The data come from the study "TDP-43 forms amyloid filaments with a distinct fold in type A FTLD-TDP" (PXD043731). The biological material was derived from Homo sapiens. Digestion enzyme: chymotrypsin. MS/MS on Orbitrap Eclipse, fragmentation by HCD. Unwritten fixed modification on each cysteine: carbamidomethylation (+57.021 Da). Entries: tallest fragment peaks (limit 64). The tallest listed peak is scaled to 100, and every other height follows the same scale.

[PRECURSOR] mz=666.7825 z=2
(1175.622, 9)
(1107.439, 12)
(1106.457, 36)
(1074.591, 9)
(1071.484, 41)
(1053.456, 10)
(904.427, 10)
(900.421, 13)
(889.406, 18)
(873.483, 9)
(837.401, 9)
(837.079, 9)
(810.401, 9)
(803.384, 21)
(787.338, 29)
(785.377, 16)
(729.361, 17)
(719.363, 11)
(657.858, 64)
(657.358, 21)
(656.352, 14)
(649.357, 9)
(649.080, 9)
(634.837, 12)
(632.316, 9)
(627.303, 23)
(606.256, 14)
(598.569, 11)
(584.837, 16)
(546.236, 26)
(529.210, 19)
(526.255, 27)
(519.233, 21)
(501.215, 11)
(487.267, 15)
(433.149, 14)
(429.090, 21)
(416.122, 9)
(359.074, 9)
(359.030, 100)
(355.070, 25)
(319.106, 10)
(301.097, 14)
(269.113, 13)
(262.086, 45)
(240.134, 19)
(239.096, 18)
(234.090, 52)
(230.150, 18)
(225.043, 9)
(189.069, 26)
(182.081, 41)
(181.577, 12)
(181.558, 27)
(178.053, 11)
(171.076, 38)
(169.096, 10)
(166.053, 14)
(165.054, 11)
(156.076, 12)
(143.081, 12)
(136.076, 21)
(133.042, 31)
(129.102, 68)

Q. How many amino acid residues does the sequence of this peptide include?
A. Number of residues: 11.

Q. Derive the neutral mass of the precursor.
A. Result 1331.550 Da; calc: (m/z − 1.00728) × 2.

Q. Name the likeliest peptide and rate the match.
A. CTGNLCTKESY (99%)

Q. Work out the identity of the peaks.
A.
y1	182.08
y2	269.11
y4	526.26
y5	627.30
y6	787.34
y7	900.42
y9	1071.48
b2	262.09
b3	319.11
b4	433.15
b5	546.24
y9-H2O	1053.46
b3-H2O	301.10
b4-NH3	416.12
b5-NH3	529.21
a1	133.04
a2	234.09
Imm-Y	136.08

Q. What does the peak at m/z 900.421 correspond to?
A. That peak, m/z 900.421, is y7: the last 7 residues (LCTKESY), charge 1+.